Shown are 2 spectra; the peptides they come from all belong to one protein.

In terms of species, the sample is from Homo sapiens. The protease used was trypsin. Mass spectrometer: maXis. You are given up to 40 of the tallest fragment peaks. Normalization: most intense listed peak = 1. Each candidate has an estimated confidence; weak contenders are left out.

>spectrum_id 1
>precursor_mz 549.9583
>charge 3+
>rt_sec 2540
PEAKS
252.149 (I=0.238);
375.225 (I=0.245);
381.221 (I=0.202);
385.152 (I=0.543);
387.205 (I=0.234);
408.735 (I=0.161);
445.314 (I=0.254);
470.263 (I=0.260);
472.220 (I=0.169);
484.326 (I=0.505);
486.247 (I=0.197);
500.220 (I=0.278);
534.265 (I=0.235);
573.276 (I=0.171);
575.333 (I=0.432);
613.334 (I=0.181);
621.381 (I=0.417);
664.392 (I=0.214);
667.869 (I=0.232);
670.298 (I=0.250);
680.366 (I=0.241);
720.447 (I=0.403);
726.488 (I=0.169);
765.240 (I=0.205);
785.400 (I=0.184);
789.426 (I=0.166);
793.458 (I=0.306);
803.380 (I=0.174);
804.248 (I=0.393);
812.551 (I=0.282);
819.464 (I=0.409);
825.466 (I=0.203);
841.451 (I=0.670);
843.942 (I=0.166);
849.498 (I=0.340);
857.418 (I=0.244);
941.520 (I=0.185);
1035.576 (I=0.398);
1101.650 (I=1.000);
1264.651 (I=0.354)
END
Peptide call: PESWLWEVHLVPR (prob. 99%)
Peak annotations: 484.326 (y4), 621.381 (y5), 720.447 (y6), 849.498 (y7), 1035.576 (y8), 667.869 (y10++), 500.220 (b4), 472.220 (a4), 387.205 (int SWL)

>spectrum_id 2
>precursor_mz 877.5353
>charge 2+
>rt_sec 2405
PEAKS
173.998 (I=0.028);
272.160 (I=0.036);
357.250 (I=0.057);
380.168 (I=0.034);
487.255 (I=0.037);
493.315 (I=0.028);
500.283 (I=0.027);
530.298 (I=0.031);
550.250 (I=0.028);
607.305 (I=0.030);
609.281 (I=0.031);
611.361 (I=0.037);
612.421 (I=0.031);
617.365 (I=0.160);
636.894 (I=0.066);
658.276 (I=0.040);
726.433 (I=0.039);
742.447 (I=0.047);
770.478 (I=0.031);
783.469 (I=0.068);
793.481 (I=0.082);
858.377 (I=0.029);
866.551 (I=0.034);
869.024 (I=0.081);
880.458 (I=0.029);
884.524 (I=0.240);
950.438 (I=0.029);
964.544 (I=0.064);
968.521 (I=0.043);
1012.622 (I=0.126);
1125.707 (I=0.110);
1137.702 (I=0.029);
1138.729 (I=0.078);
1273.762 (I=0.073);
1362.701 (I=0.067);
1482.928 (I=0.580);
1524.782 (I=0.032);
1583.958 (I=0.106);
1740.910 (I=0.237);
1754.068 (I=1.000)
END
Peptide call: VATPLFLKPGIPYPIK (prob. 99%)
Peak annotations: 357.250 (y3), 617.365 (y5), 884.524 (y8), 1012.622 (y9), 1125.707 (y10), 636.894 (y11++), 1482.928 (y13), 1583.958 (y14), 272.160 (b3), 742.447 (b7), 1137.702 (b11), 783.469 (y14-H2O++), 611.361 (b6-H2O), 869.024 (precursor-NH3++), 1754.068 (precursor)

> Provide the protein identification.
Complement C5 (C5, P01031).